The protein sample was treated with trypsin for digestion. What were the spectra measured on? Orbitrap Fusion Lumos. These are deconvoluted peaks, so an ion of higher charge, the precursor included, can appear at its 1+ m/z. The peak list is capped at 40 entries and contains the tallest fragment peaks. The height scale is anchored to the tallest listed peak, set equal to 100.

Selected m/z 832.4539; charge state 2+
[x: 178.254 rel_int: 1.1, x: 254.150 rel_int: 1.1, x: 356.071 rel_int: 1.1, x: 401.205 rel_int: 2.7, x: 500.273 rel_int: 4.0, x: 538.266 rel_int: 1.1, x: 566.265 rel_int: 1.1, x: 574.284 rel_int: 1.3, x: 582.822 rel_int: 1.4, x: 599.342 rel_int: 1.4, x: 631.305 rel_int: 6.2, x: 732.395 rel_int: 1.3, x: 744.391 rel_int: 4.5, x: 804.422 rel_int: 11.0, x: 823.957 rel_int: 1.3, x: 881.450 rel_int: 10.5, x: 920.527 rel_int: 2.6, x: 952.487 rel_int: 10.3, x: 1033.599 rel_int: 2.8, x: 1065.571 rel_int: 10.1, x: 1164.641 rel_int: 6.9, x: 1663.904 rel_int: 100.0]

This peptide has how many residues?
Number of residues: 17.

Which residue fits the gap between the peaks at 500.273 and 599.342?
The residue mass of valine (V) is 99.068, which matches the gap of 99.069.

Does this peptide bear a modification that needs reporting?
Yes; a heavy SILAC label on R17.

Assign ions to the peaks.
574.284  y(6)
631.305  y(7)
744.391  y(8)
881.450  y(9)
952.487  y(10)
1065.571  y(11)
1164.641  y(12)
582.822  y(12)(2+)
732.395  y(15)(2+)
401.205  b(4)
500.273  b(5)
599.342  b(6)
920.527  b(9)
1033.599  b(10)
254.150  b(3)-H2O
1663.904  precursor

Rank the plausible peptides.
VTAEVVLAHLGGGSTSR(+10.01)
Estimated confidence: 99%